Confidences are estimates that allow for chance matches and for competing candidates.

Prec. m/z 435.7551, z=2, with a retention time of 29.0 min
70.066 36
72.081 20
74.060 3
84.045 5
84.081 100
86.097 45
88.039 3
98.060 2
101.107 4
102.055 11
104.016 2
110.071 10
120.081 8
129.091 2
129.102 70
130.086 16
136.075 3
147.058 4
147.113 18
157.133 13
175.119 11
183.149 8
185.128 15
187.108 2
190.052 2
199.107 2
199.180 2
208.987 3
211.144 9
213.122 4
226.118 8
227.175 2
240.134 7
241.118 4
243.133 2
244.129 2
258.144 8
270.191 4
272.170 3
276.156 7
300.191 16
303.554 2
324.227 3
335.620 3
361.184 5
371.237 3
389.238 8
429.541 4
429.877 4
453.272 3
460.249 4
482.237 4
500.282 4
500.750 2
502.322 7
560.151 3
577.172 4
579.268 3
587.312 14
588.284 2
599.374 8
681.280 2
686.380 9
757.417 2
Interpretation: SVLAEVPR
Confidence: 98%
Other contenders: none in contention
Modifications: none; Chemical formula: C38H67N11O12; Monoisotopic mass: 869.4971 Da; Precursor mass error: -1.6 ppm; Intensity explained: 26%; Source protein: Copine-7 (CPNE7, F1MZS0); Protein's organism: Bos taurus; Stretches of unproven order: S1-V2
Annotation: immonium P (70.066); immonium V (72.081); immonium E-H2O (84.045); immonium L/I (86.097); immonium E (102.055); y1 (175.119); b2 (187.108); y2 (272.170); b3 (300.191); y3 (371.237); y4 (500.282)

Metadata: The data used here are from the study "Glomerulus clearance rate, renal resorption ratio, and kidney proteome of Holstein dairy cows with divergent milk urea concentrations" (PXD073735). The material is from Bos taurus. Conditions of this sample: strain: German Holstein; material: kidney cortex and medulla; medium: total mixed ration, 15% crude protein. Digestion of the proteins employed trypsin. Instrument of acquisition: Q Exactive HF.